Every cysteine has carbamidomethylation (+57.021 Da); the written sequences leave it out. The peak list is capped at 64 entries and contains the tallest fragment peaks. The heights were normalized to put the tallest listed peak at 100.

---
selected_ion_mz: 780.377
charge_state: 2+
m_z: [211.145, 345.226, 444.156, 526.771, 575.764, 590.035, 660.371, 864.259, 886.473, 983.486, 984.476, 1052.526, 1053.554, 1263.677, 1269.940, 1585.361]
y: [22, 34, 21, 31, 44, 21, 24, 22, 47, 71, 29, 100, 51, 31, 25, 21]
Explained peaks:
mz,ion
345.23,y3 +LGR
660.37,y6 +SLD
886.47,y8 +PE
575.76,y10²⁺ +PS[Phospho]
1052.53,y10-H3PO4
526.77,y10-H3PO4²⁺
211.15,int(PL)
Proposed peptide: QAPLPS[Phospho]PESLDLGR, probability 90%
PTMs: phosphorylation on S6
Backbone bonds with an ion: 4 of 13
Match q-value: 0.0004
Residues whose order the peaks leave open: Q1-L4, P5-S6, P7-E8, S9-D11, L12-R14

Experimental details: The sample is from Homo sapiens. The protein sample was treated with trypsin for digestion. Run on Q Exactive HF-X. Where isotope peaks gave a fragment's charge, it was converted to its singly charged m/z.